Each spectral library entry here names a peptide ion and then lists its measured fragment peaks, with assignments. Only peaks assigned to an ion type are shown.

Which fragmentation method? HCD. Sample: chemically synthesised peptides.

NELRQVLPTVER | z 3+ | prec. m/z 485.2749
171.113 ... 4 <internal-PT-CO>
175.119 ... 20 <y1>
181.097 ... 5 <internal-PT-H2O>
199.107 ... 6 <internal-PT>
216.097 ... 6 <a2>
226.082 ... 3 <b2-H2O>
244.093 ... 6 <b2>
287.134 ... 4 <y2-NH3>
301.169 ... 10 <y5^2>
312.657 ... 3 <b5-NH3^2>
321.172 ... 8 <b5^2>
398.251 ... 5 <internal-LRQ>
403.229 ... 7 <y3>
427.216 ... 3 <internal-PTVE>
496.250 ... 3 <b4-NH3>
497.322 ... 4 <internal-LRQV>
504.277 ... 21 <y4>
513.278 ... 11 <b4>
583.319 ... 11 <y5-H2O>
584.306 ... 9 <y5-NH3>
601.329 ... 100 <y5>
605.864 ... 6 <y10^2>
613.341 ... 8 <a5>
624.310 ... 8 <b5-NH3>
641.336 ... 32 <b5>
712.409 ... 26 <a6>
723.378 ... 5 <b6-NH3>
740.404 ... 30 <b6>
825.493 ... 7 <a7>
853.490 ... 5 <b7>
Estimated probability: 99%

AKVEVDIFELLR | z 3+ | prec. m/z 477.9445
120.081 ... 82 <imm. F>
175.119 ... 24 <y1>
200.139 ... 9 <b2>
201.123 ... 7 <internal-VE-CO>
229.118 ... 9 <internal-VE>
249.123 ... 10 <internal-FE-CO>
271.176 ... 8 <y2-NH3>
277.118 ... 12 <internal-FE>
281.197 ... 4 <b3-H2O>
288.203 ... 18 <y2>
299.207 ... 5 <b3>
328.187 ... 3 <internal-VEV>
339.202 ... 8 <y5^2>
390.202 ... 4 <internal-IFE>
401.287 ... 59 <y3>
410.239 ... 3 <b4-H2O>
428.249 ... 11 <b4>
443.213 ... 7 <internal-VEVD>
512.319 ... 13 <y4-H2O>
527.319 ... 12 <b5>
530.329 ... 100 <y4>
624.334 ... 5 <b6-H2O>
642.345 ... 50 <b6>
659.388 ... 3 <y5-H2O>
677.397 ... 82 <y5>
727.434 ... 5 <a7>
737.418 ... 3 <b7-H2O>
755.429 ... 23 <b7>
790.483 ... 6 <y6>
902.495 ... 3 <b8>
Estimated probability: 99%

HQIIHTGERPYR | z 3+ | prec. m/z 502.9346
110.071 ... 100 <imm. H>
175.119 ... 15 <y1>
214.154 ... 9 <internal-QI-CO>
221.102 ... 4 <internal-HT-H2O>
239.113 ... 4 <internal-HT>
242.150 ... 6 <internal-QI>
248.113 ... 5 <b2-H2O>
249.098 ... 14 <b2-NH3>
251.149 ... 4 <internal-IH>
266.124 ... 19 <b2>
361.197 ... 6 <b3-H2O>
379.208 ... 4 <b3>
435.235 ... 13 <y3>
439.728 ... 7 <y7^2>
499.744 ... 12 <y8-NH3^2>
508.256 ... 20 <y8^2>
556.290 ... 5 <y9-NH3^2>
564.799 ... 27 <y9^2>
591.332 ... 4 <y4>
612.831 ... 4 <y10-NH3^2>
621.341 ... 41 <y10^2>
676.364 ... 9 <y11-H2O^2>
676.860 ... 18 <y11-NH3^2>
685.370 ... 39 <y11^2>
760.375 ... 9 <y6-NH3>
861.417 ... 12 <y7-NH3>
878.442 ... 4 <y7>
998.478 ... 6 <y8-NH3>
Estimated probability: 99%

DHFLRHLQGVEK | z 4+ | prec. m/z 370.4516
110.071 ... 36 <imm. H>
129.102 ... 54 <y1-H2O>
130.086 ... 28 <y1-NH3>
147.113 ... 34 <y1>
225.099 ... 11 <a2>
253.093 ... 50 <b2>
258.145 ... 58 <y2-H2O>
269.473 ... 13 <b6^3>
276.155 ... 31 <y2>
335.177 ... 15 <b5^2>
341.694 ... 12 <y11^4>
349.854 ... 16 <b8^3>
366.196 ... 39 <p-NH3^4>
366.446 ... 29 <p-NH3^4 M+1>
394.700 ... 15 <b6-H2O^2>
395.195 ... 18 <b6-NH3^2>
400.161 ... 15 <b3>
403.706 ... 100 <b6^2>
409.571 ... 16 <y10^3>
432.245 ... 72 <y4>
460.249 ... 28 <b7^2>
524.278 ... 21 <b8^2>
543.277 ... 46 <y5-NH3>
552.789 ... 62 <b9^2>
554.319 ... 16 <internal-HFLR>
669.345 ... 29 <b5>
806.405 ... 26 <b6>
Estimated probability: 99%

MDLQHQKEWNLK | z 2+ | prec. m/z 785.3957
129.102 ... 19 <y1-H2O>
147.112 ... 21 <y1>
247.072 ... 17 <b2>
260.196 ... 22 <y2>
360.159 ... 18 <b3>
374.239 ... 18 <y3>
541.792 ... 39 <y8^2>
560.322 ... 27 <y4>
625.279 ... 19 <b5>
655.804 ... 27 <b10^2>
662.363 ... 96 <y10^2>
689.358 ... 23 <y5>
703.834 ... 28 <b11-NH3^2>
712.351 ... 47 <b11^2>
753.346 ... 31 <b6>
776.385 ... 71 <p-H2O^2>
776.883 ... 100 <p-NH3^2>
817.453 ... 16 <y6>
945.519 ... 39 <y7>
992.457 ... 13 <b8-H2O>
1010.482 ... 21 <b8>
1082.574 ... 48 <y8>
Estimated probability: 99%